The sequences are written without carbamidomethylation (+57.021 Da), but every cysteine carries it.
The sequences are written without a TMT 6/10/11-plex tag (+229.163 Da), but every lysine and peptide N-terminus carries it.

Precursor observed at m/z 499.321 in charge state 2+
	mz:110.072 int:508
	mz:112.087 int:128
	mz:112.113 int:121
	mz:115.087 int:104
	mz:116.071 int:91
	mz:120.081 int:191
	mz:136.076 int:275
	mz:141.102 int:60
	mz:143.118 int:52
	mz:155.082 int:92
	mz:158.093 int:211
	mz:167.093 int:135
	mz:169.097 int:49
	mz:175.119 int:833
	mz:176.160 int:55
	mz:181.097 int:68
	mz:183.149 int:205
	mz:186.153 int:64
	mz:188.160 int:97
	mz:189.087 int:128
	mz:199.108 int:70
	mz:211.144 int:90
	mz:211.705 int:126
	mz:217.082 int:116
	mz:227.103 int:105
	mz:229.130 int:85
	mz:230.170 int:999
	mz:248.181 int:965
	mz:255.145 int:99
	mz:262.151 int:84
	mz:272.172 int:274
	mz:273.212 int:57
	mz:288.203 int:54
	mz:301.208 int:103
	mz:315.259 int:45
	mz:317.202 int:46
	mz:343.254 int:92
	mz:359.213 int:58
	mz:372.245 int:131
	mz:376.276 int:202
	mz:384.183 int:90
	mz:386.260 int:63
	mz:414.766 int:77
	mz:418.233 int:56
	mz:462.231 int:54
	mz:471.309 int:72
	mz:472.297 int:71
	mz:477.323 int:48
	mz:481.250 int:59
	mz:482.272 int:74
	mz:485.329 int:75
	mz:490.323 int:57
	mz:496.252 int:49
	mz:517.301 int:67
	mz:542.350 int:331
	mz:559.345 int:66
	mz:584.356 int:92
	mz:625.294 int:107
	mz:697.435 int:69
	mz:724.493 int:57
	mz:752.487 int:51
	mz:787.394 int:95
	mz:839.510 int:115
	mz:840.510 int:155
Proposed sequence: AAIGPIAR (confident, 98%)
Monoisotopic mass: 996.6283 Da | Share of listed intensity explained: 34% | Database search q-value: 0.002 | From protein: Carbamoyl phosphate synthase large chain (carB, Q31QC6) | Residues: 978-985 | Protein's organism: Synechococcus elongatus | Neutral mass: 996.627 Da | Residues whose order the peaks leave open: P5-I6
Fragment ions: y1 175.12, y7 697.44, b1 301.21, b2 372.25, b3 485.33, b4 542.35, b6 752.49, y1-NH3 158.09, y2-NH3 229.13, a1 273.21, a6 724.49, imm R-NH3 112.09, whole tag 230.17

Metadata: The origin of the sample is Synechococcus elongatus PCC 7942 = FACHB-805. Protein digestion was performed with trypsin. Run on Q Exactive HF.